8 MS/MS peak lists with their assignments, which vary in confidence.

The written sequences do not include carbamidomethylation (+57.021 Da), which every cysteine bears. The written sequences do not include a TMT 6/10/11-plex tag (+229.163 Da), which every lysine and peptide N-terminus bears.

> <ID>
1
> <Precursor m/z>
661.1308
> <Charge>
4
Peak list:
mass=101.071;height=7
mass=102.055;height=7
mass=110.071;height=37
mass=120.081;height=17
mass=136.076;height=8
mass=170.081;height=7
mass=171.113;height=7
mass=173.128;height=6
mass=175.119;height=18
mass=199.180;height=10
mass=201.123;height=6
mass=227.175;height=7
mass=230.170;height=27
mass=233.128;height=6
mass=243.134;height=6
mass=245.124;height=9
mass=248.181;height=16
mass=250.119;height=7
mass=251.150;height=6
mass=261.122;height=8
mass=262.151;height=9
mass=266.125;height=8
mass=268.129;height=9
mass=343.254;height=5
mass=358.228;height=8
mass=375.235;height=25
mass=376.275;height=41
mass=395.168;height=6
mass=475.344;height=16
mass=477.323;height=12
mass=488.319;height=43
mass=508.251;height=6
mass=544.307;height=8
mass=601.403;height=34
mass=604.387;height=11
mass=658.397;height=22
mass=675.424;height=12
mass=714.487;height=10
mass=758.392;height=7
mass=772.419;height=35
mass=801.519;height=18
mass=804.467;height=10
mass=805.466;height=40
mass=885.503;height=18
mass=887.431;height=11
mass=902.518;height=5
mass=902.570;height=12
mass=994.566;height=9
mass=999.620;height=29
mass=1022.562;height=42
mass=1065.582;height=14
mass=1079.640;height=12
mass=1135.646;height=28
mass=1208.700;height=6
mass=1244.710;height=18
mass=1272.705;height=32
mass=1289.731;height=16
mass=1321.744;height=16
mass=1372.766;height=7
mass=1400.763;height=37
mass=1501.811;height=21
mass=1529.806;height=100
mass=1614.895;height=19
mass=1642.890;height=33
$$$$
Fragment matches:
mz,ion
175.12,y1 +R
262.15,y2 +S
375.24,y3 +L
488.32,y4 +I
601.40,y5 +L
714.49,y6 +L
801.52,y7 +S
902.57,y8 +T
999.62,y9 +P
358.23,b1 +Q
544.31,b2 +W
772.42,b4 +LD
885.50,b5 +L
1022.56,b6 +H
1135.65,b7 +L
1272.71,b8 +H
1400.76,b9 +Q
1529.81,b10 +E
1642.89,b11 +I
245.12,y2-NH3
994.57,a6
1244.71,a8
1372.77,a9
1501.81,a10
1614.90,a11
173.13,int(SL-CO)
199.18,int(LL-CO)
201.12,int(SL)
227.18,int(LL)
243.13,int(EI)
251.15,int(LH)
266.13,int(HQ)
395.17,int(HQE)
508.25,int(LHQE)
101.07,imm Q
102.06,imm E
110.07,imm H
230.17,whole tag
Proposed peptide: QWLDLHLHQEIPTSLLILSR (0.99)
Intensity explained: 69%; Protein match: Mitochondrial proton/calcium exchanger protein (LETM1, O95202); Location: 400-419

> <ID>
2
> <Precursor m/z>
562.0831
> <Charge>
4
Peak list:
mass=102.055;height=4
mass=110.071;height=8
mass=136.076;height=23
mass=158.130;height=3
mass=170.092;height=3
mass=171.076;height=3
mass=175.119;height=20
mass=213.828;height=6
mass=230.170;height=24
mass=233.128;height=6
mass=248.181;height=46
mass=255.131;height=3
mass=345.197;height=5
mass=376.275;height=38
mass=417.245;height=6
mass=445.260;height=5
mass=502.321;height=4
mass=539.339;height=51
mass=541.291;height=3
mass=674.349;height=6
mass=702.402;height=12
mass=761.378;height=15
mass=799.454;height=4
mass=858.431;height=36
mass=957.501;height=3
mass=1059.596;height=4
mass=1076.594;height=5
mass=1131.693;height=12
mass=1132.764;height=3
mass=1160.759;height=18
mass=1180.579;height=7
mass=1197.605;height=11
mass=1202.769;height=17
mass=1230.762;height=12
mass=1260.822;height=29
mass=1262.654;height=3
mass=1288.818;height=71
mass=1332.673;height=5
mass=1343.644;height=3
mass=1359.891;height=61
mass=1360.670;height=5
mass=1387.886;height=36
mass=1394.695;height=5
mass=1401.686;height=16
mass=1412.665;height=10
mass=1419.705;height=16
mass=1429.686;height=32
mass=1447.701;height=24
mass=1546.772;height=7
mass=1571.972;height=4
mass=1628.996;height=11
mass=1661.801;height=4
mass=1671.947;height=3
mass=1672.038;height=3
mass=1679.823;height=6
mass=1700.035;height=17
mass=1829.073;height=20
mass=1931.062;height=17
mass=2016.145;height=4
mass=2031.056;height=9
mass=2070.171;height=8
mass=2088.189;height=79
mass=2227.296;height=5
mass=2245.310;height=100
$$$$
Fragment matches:
mz,ion
175.12,y1 +R
417.25,y3 +LE
674.35,y6 +GAE
761.38,y7 +S
858.43,y8 +P
957.50,y9 +V
1160.76,b4
1288.82,b5 +Q
1387.89,b6 +V
1571.97,b8 +PS
1629.00,b9 +G
1700.04,b10 +A
1829.07,b11 +E
1132.76,a4
1260.82,a5
1359.89,a6
1672.04,a10
2245.31,parent
102.06,imm E
230.17,whole tag
Proposed peptide: SKKEQVPSGAELER (0.99)
Intensity explained: 47%; Protein match: LIM domain only protein 7 (LMO7, Q8WWI1); Location: 1454-1467

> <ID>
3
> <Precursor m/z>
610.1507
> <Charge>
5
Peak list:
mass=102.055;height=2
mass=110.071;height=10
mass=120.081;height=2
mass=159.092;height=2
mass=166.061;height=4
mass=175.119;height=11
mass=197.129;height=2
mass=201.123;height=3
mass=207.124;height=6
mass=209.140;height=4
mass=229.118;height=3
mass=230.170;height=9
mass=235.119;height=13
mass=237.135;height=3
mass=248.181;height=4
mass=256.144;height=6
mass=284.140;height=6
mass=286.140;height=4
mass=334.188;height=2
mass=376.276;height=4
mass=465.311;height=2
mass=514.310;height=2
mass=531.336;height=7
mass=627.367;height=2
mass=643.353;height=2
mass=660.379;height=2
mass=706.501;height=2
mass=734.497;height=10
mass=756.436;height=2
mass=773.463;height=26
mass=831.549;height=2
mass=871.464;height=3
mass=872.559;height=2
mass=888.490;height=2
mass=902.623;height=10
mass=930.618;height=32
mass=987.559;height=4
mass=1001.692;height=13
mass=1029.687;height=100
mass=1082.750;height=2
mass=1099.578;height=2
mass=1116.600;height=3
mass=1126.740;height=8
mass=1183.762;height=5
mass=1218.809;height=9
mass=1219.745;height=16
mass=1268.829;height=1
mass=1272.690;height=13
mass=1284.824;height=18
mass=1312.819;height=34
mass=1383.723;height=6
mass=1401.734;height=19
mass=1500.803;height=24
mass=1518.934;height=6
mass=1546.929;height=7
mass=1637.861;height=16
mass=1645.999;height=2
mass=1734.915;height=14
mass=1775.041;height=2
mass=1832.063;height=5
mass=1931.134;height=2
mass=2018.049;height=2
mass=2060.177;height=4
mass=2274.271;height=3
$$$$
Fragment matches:
mz,ion
175.12,y1 +R
531.34,y4 +SIR
660.38,y5 +E
773.46,y6 +L
888.49,y7 +D
987.56,y8 +V
1116.60,y9 +E
1272.69,y11 +GV
1401.73,y12 +E
1500.80,y13 +V
1637.86,y14 +H
1734.92,y15 +P
2018.05,y17 +PW
734.50,b2 +FK
831.55,b3 +P
930.62,b4 +V
1029.69,b5 +V
1126.74,b6 +P
1312.82,b7 +W
1546.93,b9 +PH
1646.00,b10 +V
1775.04,b11 +E
1832.06,b12 +G
1931.13,b13 +V
2060.18,b14 +E
2274.27,b16 +VD
514.31,y4-NH3
643.35,y5-NH3
756.44,y6-NH3
871.46,y7-NH3
1099.58,y9-NH3
1383.72,y12-H2O
706.50,a2
902.62,a4
1001.69,a5
1284.82,a7
1518.93,a9
197.13,int(PV)
201.12,int(SI)
207.12,int(PH-CO)
209.14,int(HV-CO)
229.12,int(VE)
235.12,int(PH)
237.14,int(HV)
256.14,int(PW-CO)
284.14,int(PW)
286.14,int(VEG)
334.19,int(PHV)
102.06,imm E
110.07,imm H
120.08,imm F
159.09,imm W
230.17,whole tag
Proposed peptide: FKPVVPWPHVEGVEVDLESIRR (0.99)
Intensity explained: 91%; Protein match: N-acetylgalactosaminyltransferase 7 (GALNT7, Q86SF2); Location: 66-87

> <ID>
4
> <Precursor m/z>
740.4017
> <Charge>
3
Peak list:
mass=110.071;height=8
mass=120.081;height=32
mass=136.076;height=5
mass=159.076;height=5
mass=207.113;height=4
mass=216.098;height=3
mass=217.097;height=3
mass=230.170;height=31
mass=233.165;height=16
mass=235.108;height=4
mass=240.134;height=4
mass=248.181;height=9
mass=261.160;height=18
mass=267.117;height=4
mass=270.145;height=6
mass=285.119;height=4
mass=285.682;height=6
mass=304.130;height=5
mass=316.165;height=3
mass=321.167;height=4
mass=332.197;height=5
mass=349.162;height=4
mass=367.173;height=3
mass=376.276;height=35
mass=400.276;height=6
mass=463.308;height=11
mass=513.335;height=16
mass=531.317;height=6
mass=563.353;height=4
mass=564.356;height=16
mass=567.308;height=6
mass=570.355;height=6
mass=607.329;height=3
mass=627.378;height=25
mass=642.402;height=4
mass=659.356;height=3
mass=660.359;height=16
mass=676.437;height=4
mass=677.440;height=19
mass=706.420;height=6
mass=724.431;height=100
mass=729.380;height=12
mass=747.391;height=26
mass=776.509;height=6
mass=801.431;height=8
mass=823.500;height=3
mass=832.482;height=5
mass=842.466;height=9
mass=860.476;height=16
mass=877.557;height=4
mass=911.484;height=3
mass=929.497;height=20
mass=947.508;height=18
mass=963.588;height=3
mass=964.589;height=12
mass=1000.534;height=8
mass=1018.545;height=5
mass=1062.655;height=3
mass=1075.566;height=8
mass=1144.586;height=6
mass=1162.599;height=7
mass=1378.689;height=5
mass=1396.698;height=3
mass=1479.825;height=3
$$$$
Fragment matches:
mz,ion
376.28,y1 +K
513.34,y2 +H
570.36,y3 +G
285.68,y3++
627.38,y4 +G
724.43,y5 +P
823.50,y6 +V
400.28,b2 +GL
531.32,b3 +M
660.36,b4 +E
747.39,b5 +S
860.48,b6 +I
947.51,b7 +S
1018.55,b8 +A
1075.57,b9 +G
1162.60,b10 +S
1396.70,b12 +FS
729.38,b5-H2O
842.47,b6-H2O
929.50,b7-H2O
1000.53,b8-H2O
1144.59,b10-H2O
1378.69,b12-H2O
832.48,a6
159.08,int(SA)
207.11,int(SF-CO)
216.10,int(SAG)
217.10,int(SF-H2O)
235.11,int(SF)
349.16,int(PGGH)
110.07,imm H
120.08,imm F
230.17,whole tag
Proposed peptide: GLMESISAGSFSVPGGHK (0.99)
Intensity explained: 69%; Protein match: Guanylate-binding protein 6 (GBP6, Q6ZN66); Location: 416-433

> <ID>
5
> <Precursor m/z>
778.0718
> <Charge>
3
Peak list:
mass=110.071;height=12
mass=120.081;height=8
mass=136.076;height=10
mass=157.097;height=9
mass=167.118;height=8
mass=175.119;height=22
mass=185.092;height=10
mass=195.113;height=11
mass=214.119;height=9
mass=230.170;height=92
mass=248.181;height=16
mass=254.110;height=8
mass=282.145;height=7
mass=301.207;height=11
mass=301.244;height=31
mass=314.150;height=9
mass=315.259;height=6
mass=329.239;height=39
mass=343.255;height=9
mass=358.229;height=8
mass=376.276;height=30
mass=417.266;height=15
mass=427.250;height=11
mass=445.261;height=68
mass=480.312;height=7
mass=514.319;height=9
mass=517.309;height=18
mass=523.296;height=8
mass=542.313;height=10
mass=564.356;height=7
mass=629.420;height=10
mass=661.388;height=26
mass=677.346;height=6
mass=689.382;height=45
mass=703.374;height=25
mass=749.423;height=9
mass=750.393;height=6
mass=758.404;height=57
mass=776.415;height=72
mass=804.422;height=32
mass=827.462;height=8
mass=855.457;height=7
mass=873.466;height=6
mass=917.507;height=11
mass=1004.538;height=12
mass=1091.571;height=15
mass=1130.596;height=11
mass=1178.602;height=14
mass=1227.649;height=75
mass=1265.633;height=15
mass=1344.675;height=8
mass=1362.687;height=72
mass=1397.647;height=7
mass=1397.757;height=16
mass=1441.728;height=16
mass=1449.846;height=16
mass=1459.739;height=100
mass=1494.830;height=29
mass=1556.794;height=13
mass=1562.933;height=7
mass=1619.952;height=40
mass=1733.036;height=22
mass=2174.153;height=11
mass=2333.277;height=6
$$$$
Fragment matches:
mz,ion
175.12,y1 +R
517.31,y5
703.37,y7 +GE
804.42,y8 +T
917.51,y9 +L
1004.54,y10 +S
1091.57,y11 +S
1178.60,y12 +S
1265.63,y13 +S
1362.69,y14 +P
1459.74,y15 +P
1556.79,y16 +P
301.21,b1 +A
358.23,b2 +G
445.26,b3 +S
542.31,b4 +P
689.38,b5 +F
776.42,b6 +S
873.47,b7 +P
1344.68,y14-H2O
1441.73,y15-H2O
427.25,b3-H2O
758.40,b6-H2O
855.46,b7-H2O
417.27,a3
514.32,a4
661.39,a5
157.10,int(SP-CO)
167.12,int(PP-CO)
185.09,int(SP)
195.11,int(PP)
282.15,int(SPP)
120.08,imm F
230.17,whole tag
Proposed peptide: AGSPFSPPPSSSSLTGEAAISR (0.99)
Intensity explained: 64%; Protein match: PDZ and LIM domain protein 2 (PDLIM2, Q96JY6); Location: 132-153

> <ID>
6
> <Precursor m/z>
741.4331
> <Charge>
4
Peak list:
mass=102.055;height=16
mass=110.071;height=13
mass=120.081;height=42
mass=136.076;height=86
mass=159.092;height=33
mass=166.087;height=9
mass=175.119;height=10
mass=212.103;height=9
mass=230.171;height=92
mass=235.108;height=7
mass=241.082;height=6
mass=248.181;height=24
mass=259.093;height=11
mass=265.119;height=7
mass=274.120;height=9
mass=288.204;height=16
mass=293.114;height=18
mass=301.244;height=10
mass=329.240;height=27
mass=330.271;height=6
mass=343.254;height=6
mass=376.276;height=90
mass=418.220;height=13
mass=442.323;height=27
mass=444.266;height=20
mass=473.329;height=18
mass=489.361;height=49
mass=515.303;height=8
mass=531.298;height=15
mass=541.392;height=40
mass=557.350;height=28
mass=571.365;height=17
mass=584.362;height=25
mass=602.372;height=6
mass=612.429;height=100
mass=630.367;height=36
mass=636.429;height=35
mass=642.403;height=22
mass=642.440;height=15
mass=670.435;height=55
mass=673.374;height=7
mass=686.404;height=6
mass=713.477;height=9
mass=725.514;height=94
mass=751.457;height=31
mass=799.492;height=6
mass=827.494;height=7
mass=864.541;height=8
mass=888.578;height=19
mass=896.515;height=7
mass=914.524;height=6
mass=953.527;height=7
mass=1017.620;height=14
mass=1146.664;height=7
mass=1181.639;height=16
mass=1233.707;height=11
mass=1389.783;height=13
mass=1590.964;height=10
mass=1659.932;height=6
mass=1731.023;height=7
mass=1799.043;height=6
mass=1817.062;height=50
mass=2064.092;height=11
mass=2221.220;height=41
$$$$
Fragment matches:
mz,ion
376.28,y1 +K
489.36,y2 +L
636.43,y3 +F
751.46,y4 +D
864.54,y5 +L
1233.71,y9
1590.96,y10 +K
1817.06,y12 +PE
329.24,b1 +V
442.32,b2 +L
541.39,b3 +V
612.43,b4 +A
725.51,b5 +L
888.58,b6 +Y
1017.62,b7 +E
1146.66,b8 +E
1799.04,y12-H2O
301.24,a1
212.10,int(PN)
241.08,int(EE-H2O)
259.09,int(EE)
265.12,int(YE-CO)
293.11,int(YE)
584.36,int(PEK)
102.06,imm E
120.08,imm F
136.08,imm Y
230.17,whole tag
Proposed peptide: VLVALYEEPEKPNSALDFLK (0.99)
Intensity explained: 64%; Protein match: c-Myc-binding protein (MYCBP, Q99417); Location: 30-49

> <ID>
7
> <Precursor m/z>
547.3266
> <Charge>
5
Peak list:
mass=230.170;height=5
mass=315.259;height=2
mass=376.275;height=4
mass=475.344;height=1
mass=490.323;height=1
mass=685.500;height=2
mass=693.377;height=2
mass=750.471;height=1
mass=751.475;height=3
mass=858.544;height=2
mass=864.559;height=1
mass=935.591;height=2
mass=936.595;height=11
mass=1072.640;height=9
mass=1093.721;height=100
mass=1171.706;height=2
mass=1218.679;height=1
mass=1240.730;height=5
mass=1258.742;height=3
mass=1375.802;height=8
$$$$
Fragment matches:
mz,ion
376.28,y1 +K
693.38,y4 +GEM
1375.80,y8
858.54,b4
1072.64,b6 +VD
1171.71,b7 +V
1258.74,b8 +S
1240.73,b8-H2O
230.17,whole tag
Proposed peptide: VKGDVDVSVPKVEGEMK (0.90)
Intensity explained: 24%; Protein match: Neuroblast differentiation-associated protein AHNAK (AHNAK, Q09666); Location: 1209-1225

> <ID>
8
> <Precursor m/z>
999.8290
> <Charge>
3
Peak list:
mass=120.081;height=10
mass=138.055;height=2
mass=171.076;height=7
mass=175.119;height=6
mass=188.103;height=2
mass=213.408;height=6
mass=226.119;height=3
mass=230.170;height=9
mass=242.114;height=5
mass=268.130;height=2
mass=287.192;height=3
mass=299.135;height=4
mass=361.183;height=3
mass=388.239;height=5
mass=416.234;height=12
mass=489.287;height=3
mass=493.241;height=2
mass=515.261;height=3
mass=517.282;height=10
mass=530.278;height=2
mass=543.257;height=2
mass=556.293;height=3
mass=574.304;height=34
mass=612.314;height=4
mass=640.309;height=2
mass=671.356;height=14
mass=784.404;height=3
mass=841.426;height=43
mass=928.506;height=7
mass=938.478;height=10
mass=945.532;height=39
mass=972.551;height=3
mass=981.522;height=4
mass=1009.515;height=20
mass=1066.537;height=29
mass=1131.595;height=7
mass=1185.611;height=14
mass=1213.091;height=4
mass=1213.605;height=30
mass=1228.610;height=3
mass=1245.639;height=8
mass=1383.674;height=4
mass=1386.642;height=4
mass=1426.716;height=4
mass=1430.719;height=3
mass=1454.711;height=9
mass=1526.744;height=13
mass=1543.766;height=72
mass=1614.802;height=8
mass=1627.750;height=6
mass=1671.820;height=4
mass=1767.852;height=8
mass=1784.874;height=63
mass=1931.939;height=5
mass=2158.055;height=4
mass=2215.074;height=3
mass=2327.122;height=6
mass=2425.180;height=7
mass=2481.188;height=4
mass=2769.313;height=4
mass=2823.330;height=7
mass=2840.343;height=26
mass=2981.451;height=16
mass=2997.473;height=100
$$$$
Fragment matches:
mz,ion
175.12,y1 +R
1213.61,y11
1454.71,y13 +QL
1009.52,y19++
1543.77,b12
1671.82,b13 +Q
1784.87,b14 +L
2425.18,b20
1213.09,b20++
2823.33,b24
1526.74,b12-NH3
1767.85,b14-NH3
2997.47,parent
120.08,imm F
230.17,whole tag
Proposed peptide: SQVYSWGSNTFGQLGHSDFPTTVPR (0.30)

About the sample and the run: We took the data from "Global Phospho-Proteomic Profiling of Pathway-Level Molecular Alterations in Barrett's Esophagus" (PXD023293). organism=Homo sapiens. Digestion: trypsin. Instrument: Q Exactive HF-X. Fragments with a clear isotope pattern were recalculated as singly charged ions.